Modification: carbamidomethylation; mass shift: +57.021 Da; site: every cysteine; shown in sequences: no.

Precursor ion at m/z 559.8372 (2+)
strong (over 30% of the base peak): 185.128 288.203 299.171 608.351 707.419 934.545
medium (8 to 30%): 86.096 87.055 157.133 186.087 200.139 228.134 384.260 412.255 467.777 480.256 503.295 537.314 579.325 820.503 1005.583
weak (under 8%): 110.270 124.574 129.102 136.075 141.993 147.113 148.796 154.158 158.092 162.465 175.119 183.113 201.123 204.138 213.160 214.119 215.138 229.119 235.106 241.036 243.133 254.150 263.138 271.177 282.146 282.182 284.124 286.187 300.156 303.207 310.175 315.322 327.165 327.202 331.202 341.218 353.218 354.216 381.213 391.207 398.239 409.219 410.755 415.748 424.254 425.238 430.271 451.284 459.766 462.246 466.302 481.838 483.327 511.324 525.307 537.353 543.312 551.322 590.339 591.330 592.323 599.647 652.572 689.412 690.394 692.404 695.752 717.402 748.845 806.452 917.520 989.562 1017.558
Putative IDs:
1. LANLVASFRK, 99%
Elemental formula: C51H87N15O13
Calculated monoisotopic mass: 1117.6608 Da
Precursor error: -0.8 ppm
Backbone bonds with an ion: 7 of 9
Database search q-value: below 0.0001
From protein: Aspartate ammonia-lyase (aspA, A0A2D3L7E9)
Taxon: Prevotella intermedia
Fragment assignments:
608.35	y5
707.42	y6
299.17	b3
934.55	y8
185.13	b2
820.50	y7
228.13	internal NL
157.13	a2
537.31	y4
86.10	Imm-L/I
200.14	internal NL-CO
384.26	a4
412.26	b4
186.09	internal AN
1005.58	y9
467.78	y8 2+
503.30	y9 2+
87.06	Imm-N
327.20	internal NLV
398.24	internal ANLV
462.25	internal ASFR
917.52	y8-NH3
129.10	y1-H2O
147.11	y1
483.33	a5
271.18	a3
410.76	y7 2+
551.32	prec-NH3 2+
690.39	y6-NH3
511.32	b5
590.34	y5-H2O
282.15	b3-NH3
354.22	y6 2+
213.16	internal LV
591.33	y5-NH3
158.09	internal AN-CO
286.19	y2-NH3
689.41	y6-H2O
235.11	internal SF
391.21	internal SFR

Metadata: Species of origin: Prevotella intermedia ATCC 25611 = DSM 20706. The sample: strain: ATCC 25611; medium: brain-heart infusion and tryptic soy broth with hemin, vitamin K and cysteine; time: 24 h growth. The sample was digested using trypsin. Measured on Orbitrap Fusion Lumos.